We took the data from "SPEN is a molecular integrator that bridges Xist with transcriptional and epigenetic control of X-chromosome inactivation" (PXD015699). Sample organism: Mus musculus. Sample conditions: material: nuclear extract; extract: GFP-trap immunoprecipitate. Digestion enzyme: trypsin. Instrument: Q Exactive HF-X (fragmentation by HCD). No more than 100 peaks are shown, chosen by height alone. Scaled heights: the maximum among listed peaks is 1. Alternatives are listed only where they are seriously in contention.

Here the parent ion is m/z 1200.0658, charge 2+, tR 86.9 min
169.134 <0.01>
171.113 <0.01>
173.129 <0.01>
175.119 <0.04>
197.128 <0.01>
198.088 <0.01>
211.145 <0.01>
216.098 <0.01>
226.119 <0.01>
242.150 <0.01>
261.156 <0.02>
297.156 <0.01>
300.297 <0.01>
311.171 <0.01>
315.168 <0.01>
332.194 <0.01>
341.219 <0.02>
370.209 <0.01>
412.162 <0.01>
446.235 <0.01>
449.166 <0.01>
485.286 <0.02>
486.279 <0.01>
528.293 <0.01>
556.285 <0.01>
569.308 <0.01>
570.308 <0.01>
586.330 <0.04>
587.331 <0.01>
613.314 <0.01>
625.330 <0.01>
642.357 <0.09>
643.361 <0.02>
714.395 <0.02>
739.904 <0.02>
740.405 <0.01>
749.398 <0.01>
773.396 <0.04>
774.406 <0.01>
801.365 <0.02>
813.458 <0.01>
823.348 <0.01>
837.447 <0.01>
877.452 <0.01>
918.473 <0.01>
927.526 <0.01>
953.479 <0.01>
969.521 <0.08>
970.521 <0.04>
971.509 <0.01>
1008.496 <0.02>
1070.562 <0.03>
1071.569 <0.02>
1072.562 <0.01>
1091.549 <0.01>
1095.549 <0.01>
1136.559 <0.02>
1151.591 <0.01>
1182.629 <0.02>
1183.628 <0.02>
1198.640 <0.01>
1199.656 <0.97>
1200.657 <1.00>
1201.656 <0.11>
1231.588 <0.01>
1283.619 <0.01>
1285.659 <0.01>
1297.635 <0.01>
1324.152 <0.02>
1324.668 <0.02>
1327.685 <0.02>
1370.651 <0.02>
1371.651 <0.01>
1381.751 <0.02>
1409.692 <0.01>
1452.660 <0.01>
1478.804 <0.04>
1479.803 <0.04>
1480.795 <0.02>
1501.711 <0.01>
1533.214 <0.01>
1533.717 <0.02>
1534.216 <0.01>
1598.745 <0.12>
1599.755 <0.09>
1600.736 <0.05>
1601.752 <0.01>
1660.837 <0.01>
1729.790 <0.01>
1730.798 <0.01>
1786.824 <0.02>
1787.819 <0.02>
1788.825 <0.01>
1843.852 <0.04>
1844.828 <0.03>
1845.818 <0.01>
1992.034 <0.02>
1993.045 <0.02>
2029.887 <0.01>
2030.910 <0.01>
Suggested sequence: LGAQWGGMPMSFQMQTQMLTR
Certainty: 99%
Alternatives: none in contention
PTMs: none
Chemical formula: C103H163N29O29S4
Explained intensity: 14%
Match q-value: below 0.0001
Precursor neutral mass: 2398.117 Da
Marked peaks: 171.113 = b2 | 175.119 = y1 | 242.150 = b3 | 370.209 = b4 | 528.293 = a5 | 556.285 = b5 | 613.314 = b6 | 749.398 = y6 | 801.365 = b8 | 877.452 = y7 | 1008.496 = y8 | 1136.559 = y9 | 1283.619 = y10 | 1370.651 = y11 | 1371.651 = y11 isotope | 1501.711 = y12 | 1598.745 = y13 | 1599.755 = y13 isotope | 1729.790 = y14 | 1730.798 = y14 isotope | 1786.824 = y15 | 1787.819 = y15 isotope | 1788.825 = y15 2nd isotope | 1843.852 = y16 | 2029.887 = y17